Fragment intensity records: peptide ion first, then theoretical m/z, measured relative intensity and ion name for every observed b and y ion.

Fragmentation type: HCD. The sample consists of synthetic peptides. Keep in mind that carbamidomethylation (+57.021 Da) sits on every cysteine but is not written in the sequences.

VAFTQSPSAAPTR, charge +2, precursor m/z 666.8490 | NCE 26
171.113 13 b2
175.119 2 y1
276.167 1 y2
318.181 14 b3
350.193 2 y7^2
373.219 26 y3
393.709 1 y8^2
419.229 12 b4
444.257 13 y4
457.738 4 y9^2
508.262 8 y10^2
515.294 3 y5
547.287 11 b5
581.796 22 y11^2
602.326 5 y6
617.315 6 y12^2
634.320 11 b6
699.378 100 y7
786.410 83 y8
889.441 2 b9
914.469 38 y9
960.479 4 b10
1015.517 34 y10
1162.585 10 y11
1233.622 2 y12

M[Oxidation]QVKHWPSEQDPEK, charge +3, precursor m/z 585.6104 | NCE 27
147.113 20 y1
276.101 10 b2
276.155 4 y2
320.665 3 b5^2
373.208 95 y3
375.170 6 b3
413.705 37 b6^2
462.231 8 b7^2
465.214 73 y8^2
488.235 3 y4
558.254 15 y9^2
570.269 7 b9^2
616.294 7 y5
626.783 8 y10^2
640.324 16 b5
690.831 9 y11^2
691.812 100 b11^2
740.365 16 y12^2
745.336 8 y6
804.859 10 b13^2
826.403 31 b6
832.368 23 y7
929.421 92 y8
1115.500 6 y9

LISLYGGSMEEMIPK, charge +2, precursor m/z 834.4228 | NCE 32
147.113 9 y1
227.175 74 b2
244.166 100 y2
314.207 63 b3
357.250 16 y3
427.292 5 b4
488.290 10 y4
590.355 3 b5
617.333 11 y5
621.281 4 y11^2
746.375 9 y6
877.416 6 y7
964.448 9 y8
1021.469 20 y9
1078.491 85 y10
1241.554 58 y11
1354.638 9 y12
1441.670 34 y13

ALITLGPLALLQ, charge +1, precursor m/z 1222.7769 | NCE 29
147.076 10 y1
185.128 23 b2
260.160 13 y2
298.213 42 b3
373.245 13 y3
399.260 91 b4
444.282 11 y4
512.344 41 b5
557.366 1 y5
569.366 57 b6
654.419 74 y6
666.419 68 b7
711.440 47 y7
779.503 52 b8
824.524 9 y8
850.540 100 b9
925.572 6 y9
963.624 55 b10
1038.656 1 y10
1076.708 13 b11